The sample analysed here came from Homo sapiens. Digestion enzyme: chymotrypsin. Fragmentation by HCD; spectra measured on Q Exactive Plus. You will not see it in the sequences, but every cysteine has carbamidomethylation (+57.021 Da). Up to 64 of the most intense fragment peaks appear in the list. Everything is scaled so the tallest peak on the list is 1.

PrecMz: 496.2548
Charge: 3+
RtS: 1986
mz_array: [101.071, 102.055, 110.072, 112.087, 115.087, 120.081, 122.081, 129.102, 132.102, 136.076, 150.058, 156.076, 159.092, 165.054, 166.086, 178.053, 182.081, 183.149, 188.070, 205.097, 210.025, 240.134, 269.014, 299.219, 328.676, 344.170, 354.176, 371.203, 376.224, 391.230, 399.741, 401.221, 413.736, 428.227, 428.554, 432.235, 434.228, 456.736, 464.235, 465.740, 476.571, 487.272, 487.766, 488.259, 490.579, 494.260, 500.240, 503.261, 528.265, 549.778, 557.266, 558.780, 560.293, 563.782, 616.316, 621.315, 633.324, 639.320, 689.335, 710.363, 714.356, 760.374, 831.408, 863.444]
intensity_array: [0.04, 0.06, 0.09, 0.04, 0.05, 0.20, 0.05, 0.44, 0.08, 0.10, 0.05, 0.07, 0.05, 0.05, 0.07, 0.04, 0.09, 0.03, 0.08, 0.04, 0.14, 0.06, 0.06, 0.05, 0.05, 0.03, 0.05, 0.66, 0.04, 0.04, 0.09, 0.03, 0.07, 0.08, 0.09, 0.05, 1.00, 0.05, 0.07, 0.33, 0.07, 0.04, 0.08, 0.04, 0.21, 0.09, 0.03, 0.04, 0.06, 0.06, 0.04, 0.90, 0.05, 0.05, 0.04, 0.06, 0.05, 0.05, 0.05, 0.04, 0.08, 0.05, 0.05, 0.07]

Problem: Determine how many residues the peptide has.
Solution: The peptide has 12 residues.

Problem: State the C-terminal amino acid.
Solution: W, tryptophan.

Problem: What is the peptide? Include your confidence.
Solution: RVDERAAEQARW, 0.99

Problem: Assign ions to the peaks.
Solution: 558.780: y9 2+, 371.203: b3, 490.579: precursor-NH3 3+, 120.081: b2-NH3 2+, 494.260: y8 2+, 428.227: internal-ERAA, 464.235: b8 2+, 528.265: b9 2+, 102.055: imm E, 549.778: y9-H2O 2+, 560.293: y4, 633.324: b11-NH3 2+, 563.782: b10 2+, 354.176: b3-NH3, 689.335: y5, 159.092: imm W, 760.374: y6, 328.676: b5 2+, 831.408: y7, 639.320: b5-NH3, 432.235: y3, 205.097: y1, 101.071: imm Q, 112.087: imm R-NH3, 710.363: b6-NH3, 500.240: b4, 344.170: y2-NH3